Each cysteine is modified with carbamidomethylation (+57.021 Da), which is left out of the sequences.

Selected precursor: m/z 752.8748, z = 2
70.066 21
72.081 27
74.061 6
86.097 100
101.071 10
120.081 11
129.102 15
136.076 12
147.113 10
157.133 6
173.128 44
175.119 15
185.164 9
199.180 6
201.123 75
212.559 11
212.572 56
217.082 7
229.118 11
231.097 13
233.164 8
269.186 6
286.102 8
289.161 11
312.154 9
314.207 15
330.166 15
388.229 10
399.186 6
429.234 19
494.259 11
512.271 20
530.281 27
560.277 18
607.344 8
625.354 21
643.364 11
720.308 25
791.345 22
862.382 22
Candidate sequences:
1) SLLDTIAACGDVNR, probability 99%
Chemical formula: C61H105N19O23S | Monoisotopic mass: 1503.7351 Da | Matched intensity: 70% | Bond coverage: 11 of 13 | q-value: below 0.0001 | Source protein: assimilatory sulfite reductase (NADPH) (CNAG_05070, J9VNZ3) | Neutral mass: 1503.735 Da | Residues the ladder does not order: S1-L2, G10-D11
Labelled peaks: {"immonium V": 72.081, "immonium T": 74.061, "immonium L/I": 86.097, "a2": 173.128, "y1": 175.119, "b2": 201.123, "int DT": 217.082, "int LD": 229.118, "y2": 289.161, "int LDT-H2O": 312.154, "b3": 314.207, "int LDT": 330.166, "y3": 388.229, "b4": 429.234, "b5-H2O": 512.271, "b5": 530.281, "y5": 560.277, "b6-H2O": 625.354, "b6": 643.364, "y6": 720.308, "y7": 791.345, "y8": 862.382}

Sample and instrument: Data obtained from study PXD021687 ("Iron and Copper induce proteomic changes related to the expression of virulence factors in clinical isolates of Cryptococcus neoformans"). organism=Cryptococcus neoformans VNI. The peptides come from proteins digested with trypsin. Spectra were acquired on Q Exactive HF.